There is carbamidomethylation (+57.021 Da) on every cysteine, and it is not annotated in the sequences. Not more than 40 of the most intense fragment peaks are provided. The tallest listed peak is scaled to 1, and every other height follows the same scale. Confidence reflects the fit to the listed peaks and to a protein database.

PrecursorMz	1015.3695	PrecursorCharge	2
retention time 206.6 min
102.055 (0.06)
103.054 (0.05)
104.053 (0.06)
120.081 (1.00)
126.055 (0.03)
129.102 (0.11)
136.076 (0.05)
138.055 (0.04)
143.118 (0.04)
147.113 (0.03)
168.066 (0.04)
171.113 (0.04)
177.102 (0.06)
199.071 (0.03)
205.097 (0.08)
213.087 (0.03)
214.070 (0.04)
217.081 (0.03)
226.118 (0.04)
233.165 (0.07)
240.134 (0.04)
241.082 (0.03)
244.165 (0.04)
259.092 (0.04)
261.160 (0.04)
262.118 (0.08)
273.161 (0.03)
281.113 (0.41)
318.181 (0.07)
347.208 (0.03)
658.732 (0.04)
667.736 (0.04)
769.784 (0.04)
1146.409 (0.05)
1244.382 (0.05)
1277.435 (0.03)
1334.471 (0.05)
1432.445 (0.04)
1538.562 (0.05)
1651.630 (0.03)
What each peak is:
y2+ +FD: 281.113
b10+: 1244.382
b12+ +MG: 1432.445
b2-H2O+: 240.134
b10-H3PO4+: 1146.409
b11-H3PO4+: 1277.435
b12-H3PO4+: 1334.471
b12-H3PO4++: 667.736
b14-H3PO4+: 1538.562
b14-H3PO4++: 769.784
b15-H3PO4+: 1651.630
int GL-CO: 143.118
int GL: 171.113
int GF-CO: 177.102
int ES-H2O: 199.071
int GF: 205.097
int ES: 217.081
int LF-CO: 233.165
int EE-H2O: 241.082
int EE: 259.092
int LF: 261.160
int GFG: 262.118
int FGL: 318.181
imm. E: 102.055
imm. M: 104.053
imm. F: 120.081
Putative peptide: KEESEES[+79.9663]DDDMGFGLFD (toss-up, 60%); else KEES[+79.9663]EESDDDMGFGLFD (long shot, 30%)
The peaks do not settle the modification site.

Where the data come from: The analysed material came from Homo sapiens. Sample details: health: multiple myeloma; strain: AMO-1; extract: phosphopeptide enrichment (Fe3+-IMAC). The peptides come from proteins digested with trypsin. Fragmentation by HCD; spectra measured on Q Exactive Plus.